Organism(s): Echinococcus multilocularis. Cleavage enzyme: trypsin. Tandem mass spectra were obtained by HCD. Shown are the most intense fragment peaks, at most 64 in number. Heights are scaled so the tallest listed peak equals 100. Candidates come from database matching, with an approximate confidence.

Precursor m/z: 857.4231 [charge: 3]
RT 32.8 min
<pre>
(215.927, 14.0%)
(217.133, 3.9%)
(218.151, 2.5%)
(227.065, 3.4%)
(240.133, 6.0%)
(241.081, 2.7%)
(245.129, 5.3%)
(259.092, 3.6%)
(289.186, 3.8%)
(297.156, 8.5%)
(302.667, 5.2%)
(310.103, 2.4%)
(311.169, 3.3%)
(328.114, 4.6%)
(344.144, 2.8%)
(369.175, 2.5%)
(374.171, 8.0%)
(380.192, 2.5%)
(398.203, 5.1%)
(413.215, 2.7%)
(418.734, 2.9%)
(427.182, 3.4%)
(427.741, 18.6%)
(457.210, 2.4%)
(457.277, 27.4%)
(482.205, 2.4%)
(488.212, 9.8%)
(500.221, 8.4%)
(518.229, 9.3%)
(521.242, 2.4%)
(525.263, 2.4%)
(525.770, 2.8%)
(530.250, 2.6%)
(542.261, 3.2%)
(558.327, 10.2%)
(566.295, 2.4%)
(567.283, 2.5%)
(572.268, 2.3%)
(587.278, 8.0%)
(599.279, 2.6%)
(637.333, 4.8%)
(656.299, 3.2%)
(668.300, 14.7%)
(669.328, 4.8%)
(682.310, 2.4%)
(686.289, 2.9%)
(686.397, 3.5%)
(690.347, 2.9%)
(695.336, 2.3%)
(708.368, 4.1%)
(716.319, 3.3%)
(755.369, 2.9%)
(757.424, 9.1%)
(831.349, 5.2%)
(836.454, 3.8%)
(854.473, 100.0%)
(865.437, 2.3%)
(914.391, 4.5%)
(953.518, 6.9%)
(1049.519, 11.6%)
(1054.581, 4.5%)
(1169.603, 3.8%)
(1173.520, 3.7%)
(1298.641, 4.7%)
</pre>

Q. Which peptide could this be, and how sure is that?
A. EEKMPAPFENVEDTVPAQTPAAAK
Confidence in the match: 99%

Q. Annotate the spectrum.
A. 218.15 y2; 289.19 y3; 457.28 y5; 558.33 y6; 757.42 y8; 854.47 y9; 427.74 y9^2+; 1054.58 y11; 1169.60 y12; 1298.64 y13; 259.09 b2; 518.23 b4; 530.25 b9^2+; 1173.52 b10; 587.28 b10^2+; 836.45 y9-H2O; 418.73 y9-H2O^2+; 241.08 b2-H2O; 369.18 b3-H2O; 500.22 b4-H2O; 668.30 b6-H2O; 457.21 b8-NH3^2+; 521.24 b9-H2O^2+; 217.13 internal PF-CO; 240.13 internal PAA; 245.13 internal PF; 297.16 internal PAQ; 311.17 internal PAAA; 344.14 internal VED; 374.17 internal PFE; 398.20 internal PAQT; 413.22 internal PAPF; 488.21 internal PFEN; 542.26 internal PAPFE; 566.30 internal PAQTPA; 656.30 internal PAPFEN

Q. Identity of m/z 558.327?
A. m/z 558.327 corresponds to y6, i.e. the last 6 residues (TPAAAK), charge 1+.

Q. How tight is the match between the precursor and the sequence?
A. We calculate m/z 857.4196, so the error is +4.1 ppm.